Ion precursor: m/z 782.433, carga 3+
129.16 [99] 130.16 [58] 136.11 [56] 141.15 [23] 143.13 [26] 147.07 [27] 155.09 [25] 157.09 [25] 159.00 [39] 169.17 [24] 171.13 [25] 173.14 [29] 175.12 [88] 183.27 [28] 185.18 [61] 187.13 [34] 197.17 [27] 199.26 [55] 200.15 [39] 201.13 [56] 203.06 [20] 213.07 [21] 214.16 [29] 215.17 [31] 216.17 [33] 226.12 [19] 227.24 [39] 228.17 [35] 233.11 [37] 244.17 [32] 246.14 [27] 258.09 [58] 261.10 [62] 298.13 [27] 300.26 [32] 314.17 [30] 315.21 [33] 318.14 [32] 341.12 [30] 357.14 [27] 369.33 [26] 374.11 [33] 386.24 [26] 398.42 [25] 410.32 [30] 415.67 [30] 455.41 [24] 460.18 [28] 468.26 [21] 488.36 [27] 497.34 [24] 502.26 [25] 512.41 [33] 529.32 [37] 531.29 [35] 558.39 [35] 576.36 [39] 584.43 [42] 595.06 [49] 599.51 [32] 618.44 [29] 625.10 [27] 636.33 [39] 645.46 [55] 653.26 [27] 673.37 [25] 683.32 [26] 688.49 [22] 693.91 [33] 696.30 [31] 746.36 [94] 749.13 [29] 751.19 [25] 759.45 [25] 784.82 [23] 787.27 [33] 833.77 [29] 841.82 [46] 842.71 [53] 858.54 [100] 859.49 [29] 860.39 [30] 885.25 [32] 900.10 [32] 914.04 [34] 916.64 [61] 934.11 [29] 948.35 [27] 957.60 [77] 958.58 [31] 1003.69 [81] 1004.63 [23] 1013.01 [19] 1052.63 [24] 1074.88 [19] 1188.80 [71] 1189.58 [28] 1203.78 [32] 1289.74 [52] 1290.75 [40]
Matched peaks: y1 +R at 175.12, y5 at 576.36, y7 +GL at 746.36, y9 +GL at 916.64, y10 +S at 1003.69, y11 +A at 1074.88, y13 +GG at 1188.80, y13²⁺ at 595.06, y14 +T at 1289.74, y14²⁺ at 645.46, b2 +ME at 261.10, b4 +IK at 502.26, b6 +DA at 688.49, b8 +VA at 858.54, b9 +V at 957.60, b13²⁺ at 636.33, y3-H2O at 386.24, y4-NH3 at 488.36, a2 at 233.11, a7 at 759.45, b3 or y7²⁺ at 374.11, b9+i at 958.58, y10+i at 1004.63, y14+i at 1290.75
Rank 1: MEIKDAVAVVTGGASGLGLATTKR, near certain
Modifications: none; Elemental formula: C100H177N29O33S; Calculated monoisotopic mass: 2344.2784 Da; Intensity explained: 32%; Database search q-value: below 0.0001; Source protein: Short-chain dehydrogenase/reductase SDR (MSMEI_5049, I7FRR6); Position in protein: 1-24; Species: Mycolicibacterium smegmatis; Measured neutral mass: 2344.277 Da; Residues whose order the peaks leave open: M1-E2, I3-K4, D5-A6, V7-A8, G16-L17, G18-L19, A20-K23

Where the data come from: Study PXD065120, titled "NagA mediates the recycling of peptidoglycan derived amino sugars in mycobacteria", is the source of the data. The sample analysed here came from Mycolicibacterium smegmatis. Conditions of this sample: material: whole cells; medium: Middlebrook 7H9; time: mid-exponential phase (OD600 0.8); genotype: wild type. Protein cleavage by trypsin. The instrument in this experiment was Orbitrap Fusion. Low-resolution MS/MS; allow 0.5 m/z on fragment masses.